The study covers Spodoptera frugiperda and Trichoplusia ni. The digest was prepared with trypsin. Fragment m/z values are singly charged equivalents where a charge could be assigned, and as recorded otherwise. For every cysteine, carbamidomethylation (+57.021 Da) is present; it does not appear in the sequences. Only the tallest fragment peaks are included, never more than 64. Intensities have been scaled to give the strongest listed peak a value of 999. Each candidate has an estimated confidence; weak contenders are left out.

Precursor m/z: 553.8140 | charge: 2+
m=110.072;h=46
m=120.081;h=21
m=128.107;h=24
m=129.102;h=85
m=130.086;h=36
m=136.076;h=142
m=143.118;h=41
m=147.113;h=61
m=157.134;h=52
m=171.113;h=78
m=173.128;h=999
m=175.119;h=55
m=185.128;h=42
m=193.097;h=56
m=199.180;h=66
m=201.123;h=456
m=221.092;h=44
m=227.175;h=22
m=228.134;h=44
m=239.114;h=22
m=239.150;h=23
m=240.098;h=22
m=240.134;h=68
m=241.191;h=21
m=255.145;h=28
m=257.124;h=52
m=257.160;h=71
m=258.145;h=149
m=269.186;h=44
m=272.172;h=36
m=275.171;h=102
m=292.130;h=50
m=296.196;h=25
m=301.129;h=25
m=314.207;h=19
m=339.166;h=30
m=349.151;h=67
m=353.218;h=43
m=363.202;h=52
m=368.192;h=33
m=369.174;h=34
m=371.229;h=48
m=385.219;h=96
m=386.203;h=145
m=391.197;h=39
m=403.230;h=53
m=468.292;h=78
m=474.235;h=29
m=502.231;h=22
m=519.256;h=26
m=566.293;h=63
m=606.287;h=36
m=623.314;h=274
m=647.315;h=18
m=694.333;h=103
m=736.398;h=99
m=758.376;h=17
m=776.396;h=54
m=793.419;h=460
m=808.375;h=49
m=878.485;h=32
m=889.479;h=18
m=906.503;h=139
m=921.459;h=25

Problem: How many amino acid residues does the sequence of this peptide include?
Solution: Residue count: 10.

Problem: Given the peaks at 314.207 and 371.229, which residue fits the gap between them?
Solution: The spacing of 57.022 matches glycine (G), whose residue mass is 57.021.

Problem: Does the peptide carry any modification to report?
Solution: No, there is none to report.

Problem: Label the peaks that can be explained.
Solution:
129.102,y_1-H2O+
130.086,y_1-NH3+
136.076,immonium Y
143.118,IG-CO internal
147.113,y_1+
171.113,IG internal
173.128,a_2+
193.097,GY-CO internal
199.180,LI-CO internal
201.123,b_2+
221.092,GY internal
227.175,LI internal
228.134,GLG internal
257.124,QQ internal
257.160,y_2-H2O+
258.145,y_2-NH3+
275.171,y_2+
292.130,YQ internal
296.196,b_3-H2O+
314.207,b_3+
349.151,GYQ internal
353.218,b_4-H2O+
371.229,b_4+
385.219,y_3-H2O+
386.203,y_3-NH3+
391.197,GLGY internal
403.230,y_3+
566.293,y_4+
606.287,y_5-NH3+
623.314,y_5+
736.398,y_6+
776.396,y_7-NH3+
793.419,y_7+
889.479,y_8-NH3+
906.503,y_8+

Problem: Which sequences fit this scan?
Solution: SLIGLGYQQK (confidence 0.99)

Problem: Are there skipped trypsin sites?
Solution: Count: 0.

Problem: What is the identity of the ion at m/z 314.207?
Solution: m/z: 314.207 | Ion: b_3+ | Description: the first 3 residues (SLI), charge 1+

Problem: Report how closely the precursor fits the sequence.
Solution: The expected m/z is 553.8139, making the error +0.3 ppm.

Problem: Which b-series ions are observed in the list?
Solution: b2, b3 and b4.